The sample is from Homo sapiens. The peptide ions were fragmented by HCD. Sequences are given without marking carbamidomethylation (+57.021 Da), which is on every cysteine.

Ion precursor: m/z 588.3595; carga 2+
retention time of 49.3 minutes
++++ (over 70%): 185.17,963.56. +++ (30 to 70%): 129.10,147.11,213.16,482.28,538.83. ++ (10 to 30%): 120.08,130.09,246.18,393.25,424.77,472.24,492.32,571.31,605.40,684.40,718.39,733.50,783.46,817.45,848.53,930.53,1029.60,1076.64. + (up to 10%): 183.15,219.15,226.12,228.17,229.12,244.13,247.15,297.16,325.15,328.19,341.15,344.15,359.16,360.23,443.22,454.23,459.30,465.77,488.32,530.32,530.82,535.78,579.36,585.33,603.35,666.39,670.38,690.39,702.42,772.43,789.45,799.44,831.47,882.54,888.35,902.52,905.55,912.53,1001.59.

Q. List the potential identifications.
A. VLDDKLVFVK [secure, 99%]

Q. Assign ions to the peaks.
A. 147.11 y1 | 246.18 y2 | 393.25 y3 | 492.32 y4 | 605.40 y5 | 733.50 y6 | 848.53 y7 | 424.77 y7++ | 963.56 y8 | 482.28 y8++ | 1076.64 y9 | 538.83 y9++ | 213.16 b2 | 328.19 b3 | 443.22 b4 | 571.31 b5 | 684.40 b6 | 783.46 b7 | 930.53 b8 | 465.77 b8++ | 1029.60 b9 | 129.10 y1-H2O | 130.09 y1-NH3 | 228.17 y2-H2O | 666.39 b6-H2O | 912.53 b8-H2O | 185.17 a2 | 579.36 precursor-H2O++ | 219.15 int. VF-CO | 229.12 int. LD | 244.13 int. DK | 247.15 int. VF | 344.15 int. LDD | 359.16 int. DDK | 360.23 int. LVF | 459.30 int. LVFV | 472.24 int. LDDK | 488.32 int. KLVF | 120.08 Imm-F